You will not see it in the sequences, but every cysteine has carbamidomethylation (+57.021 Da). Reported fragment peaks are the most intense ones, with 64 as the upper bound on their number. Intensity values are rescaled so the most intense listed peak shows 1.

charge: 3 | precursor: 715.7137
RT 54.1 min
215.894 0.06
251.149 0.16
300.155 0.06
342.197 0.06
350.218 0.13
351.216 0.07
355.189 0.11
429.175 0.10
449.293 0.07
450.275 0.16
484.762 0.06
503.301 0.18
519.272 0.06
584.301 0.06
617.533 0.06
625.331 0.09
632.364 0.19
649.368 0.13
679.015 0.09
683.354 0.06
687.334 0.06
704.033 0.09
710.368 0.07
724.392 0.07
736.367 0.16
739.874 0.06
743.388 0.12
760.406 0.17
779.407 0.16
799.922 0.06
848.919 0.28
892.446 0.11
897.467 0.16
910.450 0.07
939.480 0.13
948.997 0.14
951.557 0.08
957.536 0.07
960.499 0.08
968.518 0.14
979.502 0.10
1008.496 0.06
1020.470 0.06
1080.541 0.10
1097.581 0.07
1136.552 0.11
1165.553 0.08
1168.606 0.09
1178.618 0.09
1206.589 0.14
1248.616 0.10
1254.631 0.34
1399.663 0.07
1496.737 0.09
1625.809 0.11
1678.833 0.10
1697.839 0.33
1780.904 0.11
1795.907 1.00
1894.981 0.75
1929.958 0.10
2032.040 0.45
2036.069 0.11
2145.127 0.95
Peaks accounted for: 519.272 y5 | 632.364 y6 | 760.406 y7 | 897.467 y8 | 968.518 y9 | 484.762 y9^2+ | 584.301 y11^2+ | 1254.631 y12 | 1625.809 y15 | 848.919 y16^2+ | 1795.907 y17 | 1894.981 y18 | 2032.040 y19 | 251.149 b2 | 350.218 b3 | 449.293 b4 | 649.368 b6 | 743.388 y7-17 | 739.874 y14-18^2+ | 1678.833 y16-18 | 939.480 y18-17^2+ | 960.499 b9-18 | 1496.737 b14-17 | 2145.127 prec | 300.155 int(VAE)
Likeliest peptide: LHVVAEELSAQAHQIAETAK
Certainty: 0.99
PTMs: none | Elemental formula: C93H153N27O31 | Precursor error: -1.5 ppm | Bonds covered: 13 of 19 | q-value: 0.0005 | Measured neutral mass: 2144.119 Da | Order taken from the database: E7-L8, A10-Q11, A16-K20

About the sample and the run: The digest was prepared with trypsin. Mass spectrometer used: timsTOF Pro.